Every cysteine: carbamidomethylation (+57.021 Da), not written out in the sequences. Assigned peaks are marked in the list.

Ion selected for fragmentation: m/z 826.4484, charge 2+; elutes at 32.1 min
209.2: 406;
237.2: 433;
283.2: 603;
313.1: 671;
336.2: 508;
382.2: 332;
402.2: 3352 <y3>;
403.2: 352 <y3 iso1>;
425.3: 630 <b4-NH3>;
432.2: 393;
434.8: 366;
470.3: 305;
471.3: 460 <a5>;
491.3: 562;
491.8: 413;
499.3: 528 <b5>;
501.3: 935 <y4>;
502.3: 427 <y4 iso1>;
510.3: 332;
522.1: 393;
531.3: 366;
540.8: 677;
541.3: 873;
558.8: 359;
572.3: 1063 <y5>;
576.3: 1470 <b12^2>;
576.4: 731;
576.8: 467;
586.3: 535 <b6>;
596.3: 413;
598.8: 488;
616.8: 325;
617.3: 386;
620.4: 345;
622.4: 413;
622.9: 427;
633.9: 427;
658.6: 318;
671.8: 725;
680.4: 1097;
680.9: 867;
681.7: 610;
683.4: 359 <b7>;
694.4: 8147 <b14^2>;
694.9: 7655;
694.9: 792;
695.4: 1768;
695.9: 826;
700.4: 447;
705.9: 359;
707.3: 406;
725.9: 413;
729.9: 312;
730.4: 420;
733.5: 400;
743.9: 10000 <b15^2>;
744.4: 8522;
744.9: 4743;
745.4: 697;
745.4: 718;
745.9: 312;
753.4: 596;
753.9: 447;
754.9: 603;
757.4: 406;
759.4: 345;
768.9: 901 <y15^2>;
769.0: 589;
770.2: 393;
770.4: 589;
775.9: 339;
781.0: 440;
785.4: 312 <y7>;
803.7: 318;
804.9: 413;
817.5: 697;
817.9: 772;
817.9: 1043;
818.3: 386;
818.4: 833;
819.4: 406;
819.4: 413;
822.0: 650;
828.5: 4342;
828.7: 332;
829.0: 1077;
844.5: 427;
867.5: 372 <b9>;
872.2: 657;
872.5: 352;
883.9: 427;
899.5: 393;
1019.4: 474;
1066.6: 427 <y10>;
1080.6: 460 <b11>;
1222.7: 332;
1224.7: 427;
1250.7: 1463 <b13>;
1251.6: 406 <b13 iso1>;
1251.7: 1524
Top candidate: DAVRGSPAINVAVHVF, probability 0.99
Mods: none | Share of listed intensity explained: 33% | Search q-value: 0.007 | Protein: Transthyretin (TTR, P02766) | Residues: 38-53 | Protein's organism: Homo sapiens | Observed mass: 1650.882 Da | Order taken from the database: A2-G5, A8-I9, N10-V11

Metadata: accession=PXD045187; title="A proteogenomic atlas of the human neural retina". The specimen is from Homo sapiens. Experimental condition: material: neural retina; clinical group: healthy (no visual impairment). Proteolysis: chymotrypsin. What were the spectra measured on? timsTOF Pro 2. Fragments were measured at unit resolution, so match them within 0.5 m/z.